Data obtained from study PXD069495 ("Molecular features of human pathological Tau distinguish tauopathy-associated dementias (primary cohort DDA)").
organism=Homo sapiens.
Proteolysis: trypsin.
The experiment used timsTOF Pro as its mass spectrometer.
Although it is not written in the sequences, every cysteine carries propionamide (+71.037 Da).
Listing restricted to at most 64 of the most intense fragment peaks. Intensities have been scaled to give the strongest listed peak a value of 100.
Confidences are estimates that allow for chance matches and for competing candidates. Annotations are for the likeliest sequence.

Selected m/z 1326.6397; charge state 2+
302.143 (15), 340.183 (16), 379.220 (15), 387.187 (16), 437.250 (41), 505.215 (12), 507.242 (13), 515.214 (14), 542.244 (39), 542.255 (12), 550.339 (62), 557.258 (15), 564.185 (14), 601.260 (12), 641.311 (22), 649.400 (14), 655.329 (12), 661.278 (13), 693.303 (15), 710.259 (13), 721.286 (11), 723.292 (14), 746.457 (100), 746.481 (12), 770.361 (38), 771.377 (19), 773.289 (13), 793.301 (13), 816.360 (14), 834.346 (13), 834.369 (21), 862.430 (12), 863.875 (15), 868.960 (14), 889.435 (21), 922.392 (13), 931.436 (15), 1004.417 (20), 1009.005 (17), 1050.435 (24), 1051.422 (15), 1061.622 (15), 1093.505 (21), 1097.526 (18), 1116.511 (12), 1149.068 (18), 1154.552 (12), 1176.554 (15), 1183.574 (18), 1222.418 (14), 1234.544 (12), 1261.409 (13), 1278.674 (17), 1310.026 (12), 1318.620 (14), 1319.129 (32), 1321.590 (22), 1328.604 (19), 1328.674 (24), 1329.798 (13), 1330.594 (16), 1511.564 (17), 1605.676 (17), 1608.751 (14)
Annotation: 387.187 -> internal GDTL; 437.250 -> y3; 505.215 -> b6; 550.339 -> y4; 649.400 -> y5; 721.286 -> b8; 746.457 -> y6; 816.360 -> b9-H2O; 834.369 -> b9; 1050.435 -> b11; 1176.554 -> y21++
Best match: AAASM[Oxidation]GDTLSEQQLGDSDIPVIVYR 90%
Mods: oxidation on M5 | Calculated mass: 2651.2749 Da | Precursor error: -3.8 ppm | Share of listed intensity explained: 28% | Backbone bonds with an ion: 9 of 24 | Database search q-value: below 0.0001